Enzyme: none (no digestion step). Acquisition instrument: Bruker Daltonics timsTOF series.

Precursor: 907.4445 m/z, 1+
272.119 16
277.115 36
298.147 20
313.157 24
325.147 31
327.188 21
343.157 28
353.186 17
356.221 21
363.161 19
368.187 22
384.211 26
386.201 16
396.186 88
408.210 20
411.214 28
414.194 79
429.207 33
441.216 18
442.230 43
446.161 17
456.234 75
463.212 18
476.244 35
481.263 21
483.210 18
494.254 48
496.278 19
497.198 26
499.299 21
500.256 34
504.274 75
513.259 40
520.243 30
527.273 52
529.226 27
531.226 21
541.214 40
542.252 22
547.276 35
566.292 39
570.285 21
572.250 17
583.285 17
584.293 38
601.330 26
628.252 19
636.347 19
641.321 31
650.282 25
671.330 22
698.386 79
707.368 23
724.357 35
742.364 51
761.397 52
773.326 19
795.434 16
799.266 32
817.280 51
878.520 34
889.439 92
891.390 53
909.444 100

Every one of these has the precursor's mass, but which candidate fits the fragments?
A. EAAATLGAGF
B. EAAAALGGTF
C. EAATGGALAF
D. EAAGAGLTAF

It is B, EAAAALGGTF.

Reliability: very high, 99%
Fragment matches: 494.254 y_5; 636.347 y_7; 707.368 y_8; 272.119 b_3; 343.157 b_4; 414.194 b_5; 527.273 b_6; 584.293 b_7; 641.321 b_8; 742.364 b_9; 363.161 y_4-H2O; 476.244 y_5-H2O; 547.276 y_6-H2O; 396.186 b_5-H2O; 566.292 b_7-H2O; 724.357 b_9-H2O; 386.201 a_5; 889.439 p-H2O